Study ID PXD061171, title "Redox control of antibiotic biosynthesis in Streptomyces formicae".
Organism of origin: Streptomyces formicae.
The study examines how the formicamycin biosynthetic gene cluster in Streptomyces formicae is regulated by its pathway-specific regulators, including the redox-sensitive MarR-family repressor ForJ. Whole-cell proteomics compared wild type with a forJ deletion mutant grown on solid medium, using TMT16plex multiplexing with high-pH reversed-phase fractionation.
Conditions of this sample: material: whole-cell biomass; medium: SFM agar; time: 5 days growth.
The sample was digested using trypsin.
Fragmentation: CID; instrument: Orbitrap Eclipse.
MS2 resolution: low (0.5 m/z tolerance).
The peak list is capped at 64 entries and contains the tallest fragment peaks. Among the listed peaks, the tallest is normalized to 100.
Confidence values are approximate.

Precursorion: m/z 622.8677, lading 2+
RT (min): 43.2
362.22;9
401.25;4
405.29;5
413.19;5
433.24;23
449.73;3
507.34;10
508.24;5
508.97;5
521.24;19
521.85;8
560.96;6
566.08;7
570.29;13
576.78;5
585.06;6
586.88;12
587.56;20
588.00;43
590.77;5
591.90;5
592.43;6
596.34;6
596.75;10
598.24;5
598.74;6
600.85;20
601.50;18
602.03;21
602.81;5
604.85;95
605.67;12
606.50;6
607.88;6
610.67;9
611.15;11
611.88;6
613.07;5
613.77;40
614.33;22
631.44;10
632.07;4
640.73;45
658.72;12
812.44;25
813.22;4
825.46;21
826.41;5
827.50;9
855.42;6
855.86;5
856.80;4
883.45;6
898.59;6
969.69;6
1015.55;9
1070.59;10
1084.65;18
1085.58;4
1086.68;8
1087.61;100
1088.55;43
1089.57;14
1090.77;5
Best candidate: [+304.2071]-GAPTPVAATR [near certain]
Mods: a TMTpro tag on the N-terminus
Chemical formula: C48[13C]7H94N14[15N]2O16
Mass error: -0.1 ppm
Backbone bonds with an ion: 7 of 9
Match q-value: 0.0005
Measured neutral mass: 1243.721 Da
Assigned peaks:
362.22;9 [b1]
401.25;4 [y4-NH3]
405.29;5 [a2]
413.19;5 [none]
433.24;23 [b2]
449.73;3 [none]
507.34;10 [none]
508.24;5 [none]
508.97;5 [none]
521.24;19 [none]
521.85;8 [none]
560.96;6 [none]
566.08;7 [none]
570.29;13 [none]
576.78;5 [none]
585.06;6 [none]
586.88;12 [none]
587.56;20 [none]
588.00;43 [none]
590.77;5 [none]
591.90;5 [none]
592.43;6 [none]
596.34;6 [y6-H2O]
596.75;10 [none]
598.24;5 [none]
598.74;6 [none]
600.85;20 [none]
601.50;18 [none]
602.03;21 [none]
602.81;5 [none]
604.85;95 [none]
605.67;12 [none]
606.50;6 [none]
607.88;6 [none]
610.67;9 [none]
611.15;11 [none]
611.88;6 [none]
613.07;5 [none]
613.77;40 [precursor-H2O(2+)]
614.33;22 [y6]
631.44;10 [b4]
632.07;4 [none]
640.73;45 [none]
658.72;12 [none]
812.44;25 [y8]
813.22;4 [none]
825.46;21 [none]
826.41;5 [none]
827.50;9 [b6]
855.42;6 [none]
855.86;5 [none]
856.80;4 [none]
883.45;6 [y9]
898.59;6 [b7]
969.69;6 [b8]
1015.55;9 [none]
1070.59;10 [b9]
1084.65;18 [none]
1085.58;4 [none]
1086.68;8 [none]
1087.61;100 [none]
1088.55;43 [none]
1089.57;14 [none]
1090.77;5 [none]